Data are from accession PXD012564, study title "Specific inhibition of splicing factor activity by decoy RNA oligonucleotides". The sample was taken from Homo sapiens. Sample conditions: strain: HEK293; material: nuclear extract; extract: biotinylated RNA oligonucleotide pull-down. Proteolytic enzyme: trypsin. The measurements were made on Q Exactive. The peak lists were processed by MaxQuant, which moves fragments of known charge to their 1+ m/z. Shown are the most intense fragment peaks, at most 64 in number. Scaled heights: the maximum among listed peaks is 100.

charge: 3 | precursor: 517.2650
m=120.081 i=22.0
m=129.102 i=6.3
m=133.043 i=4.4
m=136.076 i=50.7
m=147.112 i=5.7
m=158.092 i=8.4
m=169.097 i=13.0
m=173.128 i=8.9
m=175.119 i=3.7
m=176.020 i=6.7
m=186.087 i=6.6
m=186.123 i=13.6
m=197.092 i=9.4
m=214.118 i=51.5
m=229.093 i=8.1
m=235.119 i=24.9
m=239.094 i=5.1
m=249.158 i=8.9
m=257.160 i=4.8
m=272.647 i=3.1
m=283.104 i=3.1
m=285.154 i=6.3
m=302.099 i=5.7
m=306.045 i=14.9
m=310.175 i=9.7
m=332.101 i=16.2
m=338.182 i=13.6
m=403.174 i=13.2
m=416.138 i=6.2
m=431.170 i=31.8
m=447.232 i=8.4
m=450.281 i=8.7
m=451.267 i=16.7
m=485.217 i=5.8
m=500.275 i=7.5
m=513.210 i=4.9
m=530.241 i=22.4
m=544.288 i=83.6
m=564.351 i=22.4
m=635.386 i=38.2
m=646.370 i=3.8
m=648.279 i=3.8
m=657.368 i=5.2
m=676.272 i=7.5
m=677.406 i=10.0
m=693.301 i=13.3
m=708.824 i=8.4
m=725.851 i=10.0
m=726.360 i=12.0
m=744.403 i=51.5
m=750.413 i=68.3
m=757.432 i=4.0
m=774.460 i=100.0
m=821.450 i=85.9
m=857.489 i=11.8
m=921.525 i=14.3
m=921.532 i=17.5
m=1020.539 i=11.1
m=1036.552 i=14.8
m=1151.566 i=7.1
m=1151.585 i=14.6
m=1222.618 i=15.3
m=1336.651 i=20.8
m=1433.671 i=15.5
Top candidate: C(+57.02)GNVVYISIPHYK
Estimated confidence: near certain, 99%
Mods: carbamidomethylation on C1
Formula: C71H108N18O19S
Calculated mass: 1548.7759 Da
Precursor mass error: -1.7 ppm
Bond coverage: 10 of 12
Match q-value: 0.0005
Measured neutral mass: 1548.773 Da
Order not fixed by the main ion series: C1-N3
Peak annotations:
m=120.081 i=22.0 [unknown]
m=129.102 i=6.3 [y1-H2O]
m=133.043 i=4.4 [a1]
m=136.076 i=50.7 [immonium Y]
m=147.112 i=5.7 [y1]
m=158.092 i=8.4 [unknown]
m=169.097 i=13.0 [unknown]
m=173.128 i=8.9 [unknown]
m=175.119 i=3.7 [unknown]
m=176.020 i=6.7 [unknown]
m=186.087 i=6.6 [unknown]
m=186.123 i=13.6 [unknown]
m=197.092 i=9.4 [unknown]
m=214.118 i=51.5 [unknown]
m=229.093 i=8.1 [unknown]
m=235.119 i=24.9 [unknown]
m=239.094 i=5.1 [unknown]
m=249.158 i=8.9 [unknown]
m=257.160 i=4.8 [unknown]
m=272.647 i=3.1 [y4^2]
m=283.104 i=3.1 [unknown]
m=285.154 i=6.3 [unknown]
m=302.099 i=5.7 [unknown]
m=306.045 i=14.9 [unknown]
m=310.175 i=9.7 [y2]
m=332.101 i=16.2 [b3]
m=338.182 i=13.6 [unknown]
m=403.174 i=13.2 [a4]
m=416.138 i=6.2 [unknown]
m=431.170 i=31.8 [b4]
m=447.232 i=8.4 [y3]
m=450.281 i=8.7 [unknown]
m=451.267 i=16.7 [unknown]
m=485.217 i=5.8 [unknown]
m=500.275 i=7.5 [unknown]
m=513.210 i=4.9 [b5-NH3]
m=530.241 i=22.4 [b5]
m=544.288 i=83.6 [y4]
m=564.351 i=22.4 [unknown]
m=635.386 i=38.2 [unknown]
m=646.370 i=3.8 [unknown]
m=648.279 i=3.8 [unknown]
m=657.368 i=5.2 [y5]
m=676.272 i=7.5 [b6-NH3]
m=677.406 i=10.0 [unknown]
m=693.301 i=13.3 [b6]
m=708.824 i=8.4 [unknown]
m=725.851 i=10.0 [unknown]
m=726.360 i=12.0 [unknown]
m=744.403 i=51.5 [y6]
m=750.413 i=68.3 [unknown]
m=757.432 i=4.0 [unknown]
m=774.460 i=100.0 [unknown]
m=821.450 i=85.9 [unknown]
m=857.489 i=11.8 [y7]
m=921.525 i=14.3 [unknown]
m=921.532 i=17.5 [unknown]
m=1020.539 i=11.1 [y8]
m=1036.552 i=14.8 [unknown]
m=1151.566 i=7.1 [unknown]
m=1151.585 i=14.6 [unknown]
m=1222.618 i=15.3 [unknown]
m=1336.651 i=20.8 [unknown]
m=1433.671 i=15.5 [unknown]